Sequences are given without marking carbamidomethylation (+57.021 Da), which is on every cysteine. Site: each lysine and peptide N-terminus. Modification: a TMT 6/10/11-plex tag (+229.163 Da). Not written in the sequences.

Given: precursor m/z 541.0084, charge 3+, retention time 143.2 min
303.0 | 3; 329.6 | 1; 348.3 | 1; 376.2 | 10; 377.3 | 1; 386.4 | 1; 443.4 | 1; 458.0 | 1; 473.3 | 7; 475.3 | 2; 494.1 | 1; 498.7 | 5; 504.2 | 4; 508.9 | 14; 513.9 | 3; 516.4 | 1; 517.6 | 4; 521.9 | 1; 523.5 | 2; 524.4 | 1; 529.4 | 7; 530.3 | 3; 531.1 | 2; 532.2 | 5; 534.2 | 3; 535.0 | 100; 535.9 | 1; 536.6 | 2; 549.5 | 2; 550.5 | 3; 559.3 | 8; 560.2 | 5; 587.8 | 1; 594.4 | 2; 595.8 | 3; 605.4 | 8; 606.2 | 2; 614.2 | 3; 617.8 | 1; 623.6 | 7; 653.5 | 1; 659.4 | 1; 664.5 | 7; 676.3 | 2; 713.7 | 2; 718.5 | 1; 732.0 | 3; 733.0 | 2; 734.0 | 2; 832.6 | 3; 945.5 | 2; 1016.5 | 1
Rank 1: IYVINIATQK - 99%
Mods: only the fixed ones
Elemental formula: C70[13C]8H131N15[15N]2O19
Intensity explained: 60%
Organism: Mus musculus
Order not shown by the fragments: I1-N5, A7-T8
Ion assignments: y1 at 376.2, y1 iso1 at 377.3, b6++ at 473.3, y2 at 504.2, y7++ or b7++ at 508.9, prec-H2O+++ at 535.0, b8++ at 559.3, b9++ at 623.6, y4 at 676.3, b5 at 832.6

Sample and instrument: The study's record names Homo sapiens and Mus musculus. Sample conditions: material: hippocampus; tmt channels: Ubqln2 knockout and wild type littermates mixed; method: TMT10-plex SPS-MS3, Orbitrap Fusion; fraction: 3. The digesting enzyme was trypsin. MS/MS fragmentation: CID. MS2 resolution: low (0.5 m/z tolerance).